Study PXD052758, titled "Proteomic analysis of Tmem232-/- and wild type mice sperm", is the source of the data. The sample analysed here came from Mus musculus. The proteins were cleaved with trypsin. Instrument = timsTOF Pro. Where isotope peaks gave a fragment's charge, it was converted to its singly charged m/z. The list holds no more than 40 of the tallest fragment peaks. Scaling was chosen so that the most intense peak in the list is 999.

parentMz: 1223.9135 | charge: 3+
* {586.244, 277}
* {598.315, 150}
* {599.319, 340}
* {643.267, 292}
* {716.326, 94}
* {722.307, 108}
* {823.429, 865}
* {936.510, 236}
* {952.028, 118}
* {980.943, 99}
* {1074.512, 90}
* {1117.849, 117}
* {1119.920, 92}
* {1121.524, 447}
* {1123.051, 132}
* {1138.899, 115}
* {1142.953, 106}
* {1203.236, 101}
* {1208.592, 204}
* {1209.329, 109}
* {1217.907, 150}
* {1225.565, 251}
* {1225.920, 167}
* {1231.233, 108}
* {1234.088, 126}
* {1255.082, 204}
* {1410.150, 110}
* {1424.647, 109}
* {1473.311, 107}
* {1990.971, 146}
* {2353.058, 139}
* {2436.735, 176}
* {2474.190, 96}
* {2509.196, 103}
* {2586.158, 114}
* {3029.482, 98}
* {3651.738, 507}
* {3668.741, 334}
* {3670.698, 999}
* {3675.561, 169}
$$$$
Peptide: TGDSGPAGPP[Oxidation]GPPGPP[Oxidation]GPPGPPSGGYDFSFLPQPPQEK
Assignment confidence: outside chance, 15%
Lower-ranked matches: TGDSGPAGPPGPP[Oxidation]GPP[Oxidation]GPPGPPSGGYDFSFLPQPPQEK (outside chance, 15%)
Measured neutral mass: 3668.719 Da
Peak annotations (first sequence): y5 (598.315); y7 (823.429); y8 (936.510); y18 (1990.971); y21^2+ (1121.524); y24 (2509.196); y24^2+ (1255.082); b7 (586.244); b8 (643.267); b27 (2353.058); b9-18 (722.307); parent-18^3+ (1217.907)